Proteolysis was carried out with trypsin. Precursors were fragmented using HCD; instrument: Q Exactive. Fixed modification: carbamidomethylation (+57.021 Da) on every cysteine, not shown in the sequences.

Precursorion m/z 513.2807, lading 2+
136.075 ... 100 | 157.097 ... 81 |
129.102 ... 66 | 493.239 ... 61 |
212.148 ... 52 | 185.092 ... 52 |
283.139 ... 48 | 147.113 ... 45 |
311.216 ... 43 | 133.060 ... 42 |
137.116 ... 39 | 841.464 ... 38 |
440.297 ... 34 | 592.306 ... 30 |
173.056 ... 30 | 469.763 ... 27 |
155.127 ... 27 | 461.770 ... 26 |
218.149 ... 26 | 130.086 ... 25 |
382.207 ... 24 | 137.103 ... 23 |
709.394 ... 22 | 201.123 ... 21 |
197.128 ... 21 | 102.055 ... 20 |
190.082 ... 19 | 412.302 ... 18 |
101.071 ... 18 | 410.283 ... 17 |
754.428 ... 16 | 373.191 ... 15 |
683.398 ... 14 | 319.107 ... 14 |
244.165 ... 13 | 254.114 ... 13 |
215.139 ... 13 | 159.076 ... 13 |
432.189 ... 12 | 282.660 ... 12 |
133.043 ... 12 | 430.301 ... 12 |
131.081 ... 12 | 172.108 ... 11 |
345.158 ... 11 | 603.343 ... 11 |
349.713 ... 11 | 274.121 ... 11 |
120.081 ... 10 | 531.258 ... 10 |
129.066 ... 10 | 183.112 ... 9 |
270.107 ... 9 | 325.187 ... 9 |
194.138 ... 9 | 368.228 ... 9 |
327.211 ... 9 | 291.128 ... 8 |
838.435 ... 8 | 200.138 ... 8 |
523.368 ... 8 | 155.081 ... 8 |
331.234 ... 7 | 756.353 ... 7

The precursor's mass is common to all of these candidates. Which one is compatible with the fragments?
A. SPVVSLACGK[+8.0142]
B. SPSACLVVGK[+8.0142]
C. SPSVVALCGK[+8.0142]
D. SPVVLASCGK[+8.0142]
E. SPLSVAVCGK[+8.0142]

Answer B: SPSACLVVGK[+8.0142]. b and y ion matches: 5 for A, 10 for B, 6 for C, 5 for D and 5 for E.

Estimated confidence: confident, 99%
Explained peaks:
- a2, 157.097
- y2, 212.148
- b2, 185.092
- y3, 311.216
- y1-H2O, 137.116
- y8, 841.464
- y9^2, 469.763
- y1, 155.127
- y4, 410.283
- y7, 754.428
- int CLV, 373.191
- y6, 683.398
- int SAC, 319.107
- b3-H2O, 254.114
- int SACL, 432.189
- immonium C(cam), 133.043
- int ACL, 345.158
- y2-H2O, 194.138
- y5, 523.368